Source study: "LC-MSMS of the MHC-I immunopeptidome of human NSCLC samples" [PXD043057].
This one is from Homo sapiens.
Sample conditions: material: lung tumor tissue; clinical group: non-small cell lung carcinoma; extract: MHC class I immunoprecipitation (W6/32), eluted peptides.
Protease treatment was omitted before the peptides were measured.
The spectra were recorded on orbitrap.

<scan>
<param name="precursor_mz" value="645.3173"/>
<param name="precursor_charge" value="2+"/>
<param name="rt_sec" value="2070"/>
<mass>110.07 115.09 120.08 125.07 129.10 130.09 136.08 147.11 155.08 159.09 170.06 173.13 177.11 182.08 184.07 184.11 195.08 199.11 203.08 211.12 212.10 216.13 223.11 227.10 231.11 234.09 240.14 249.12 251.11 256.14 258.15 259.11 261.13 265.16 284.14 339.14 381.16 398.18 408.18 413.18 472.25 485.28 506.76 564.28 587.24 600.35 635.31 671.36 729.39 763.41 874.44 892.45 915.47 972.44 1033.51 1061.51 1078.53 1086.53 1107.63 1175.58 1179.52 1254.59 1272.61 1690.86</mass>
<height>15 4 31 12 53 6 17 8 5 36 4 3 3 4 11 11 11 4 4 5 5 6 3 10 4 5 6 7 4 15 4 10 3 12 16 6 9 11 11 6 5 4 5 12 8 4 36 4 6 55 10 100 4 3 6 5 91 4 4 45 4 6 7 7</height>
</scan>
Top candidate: NPWEKARPEY, firm, 99%
Calculated monoisotopic mass: 1288.6200 Da
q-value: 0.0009
Source protein: Glycogen phosphorylase, brain form (PYGB, P11216)
Position in protein: 188-197
Order not fixed by the main ion series: P8-E9
What each peak is: [(182.08, "y1"), (408.18, "y3"), (564.28, "y4"), (635.31, "y5"), (763.41, "y6"), (892.45, "y7"), (1078.53, "y8"), (1175.58, "y9"), (212.10, "b2"), (398.18, "b3"), (874.44, "y7-18"), (1061.51, "y8-17"), (195.08, "b2-17"), (381.16, "b3-17"), (184.11, "a2"), (199.11, "internal PE-28"), (227.10, "internal PE"), (240.14, "internal EK-18"), (256.14, "internal PW-28"), (258.15, "internal EK"), (284.14, "internal PW"), (413.18, "internal PWE"), (485.28, "internal EKAR"), (136.08, "immonium Y"), (159.09, "immonium W")]